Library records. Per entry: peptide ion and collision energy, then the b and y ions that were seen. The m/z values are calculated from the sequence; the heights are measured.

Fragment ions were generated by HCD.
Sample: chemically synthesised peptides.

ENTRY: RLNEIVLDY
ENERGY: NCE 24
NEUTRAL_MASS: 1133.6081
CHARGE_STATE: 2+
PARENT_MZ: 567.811
| m/z | rel. int. | Annotation |
| :-: | :-: | :-: |
| 725.430 | 100 | b6 |
| 838.515 | 89 | b7 |
| 953.541 | 71 | b8 |
| 297.108 | 68 | y2 |
| 182.081 | 48 | y1 |
| 626.362 | 39 | b5 |
| 410.192 | 21 | y3 |
| 363.219 | 19 | b6²⁺ |
| 419.761 | 10 | b7²⁺ |
| 513.278 | 8 | b4 |
| 313.685 | 6 | b5²⁺ |
| 509.261 | 6 | y4 |
| 477.274 | 5 | b8²⁺ |
| 384.235 | 1 | b3 |

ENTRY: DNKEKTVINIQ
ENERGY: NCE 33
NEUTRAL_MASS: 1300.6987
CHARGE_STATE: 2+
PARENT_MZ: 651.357
| m/z | rel. int. | Annotation |
| :-: | :-: | :-: |
| 147.076 | 100 | y1 |
| 260.160 | 33 | y2 |
| 1042.553 | 13 | b9 |
| 521.780 | 12 | b9²⁺ |
| 928.510 | 12 | b8 |
| 487.215 | 11 | b4 |
| 230.077 | 8 | b2 |
| 815.426 | 8 | b7 |
| 615.310 | 6 | b5 |
| 464.759 | 6 | b8²⁺ |
| 358.172 | 5 | b3 |
| 578.322 | 5 | b10²⁺ |
| 1155.637 | 5 | b10 |
| 716.357 | 5 | b6 |
| 944.541 | 4 | y8 |
| 472.774 | 4 | y8²⁺ |
| 374.203 | 3 | y3 |
| 586.356 | 2 | y5 |
| 408.217 | 2 | b7²⁺ |
| 487.287 | 2 | y4 |
| 536.822 | 1 | y9²⁺ |
| 593.843 | 1 | y10²⁺ |
| 1072.636 | 1 | y9 |
| 358.682 | 1 | b6²⁺ |

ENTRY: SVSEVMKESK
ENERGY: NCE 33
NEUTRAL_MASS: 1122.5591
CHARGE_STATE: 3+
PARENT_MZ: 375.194
| m/z | rel. int. | Annotation |
| :-: | :-: | :-: |
| 622.323 | 100 | y5 |
| 721.391 | 87 | y6 |
| 491.282 | 71 | y4 |
| 234.145 | 61 | y2 |
| 363.187 | 51 | y3 |
| 147.113 | 37 | y1 |
| 187.108 | 29 | b2 |
| 469.237 | 29 | y8²⁺ |
| 361.199 | 22 | y6²⁺ |
| 850.434 | 9 | y7 |
| 425.721 | 7 | y7²⁺ |
| 937.466 | 7 | y8 |
| 311.665 | 5 | y5²⁺ |
| 246.145 | 2 | y4²⁺ |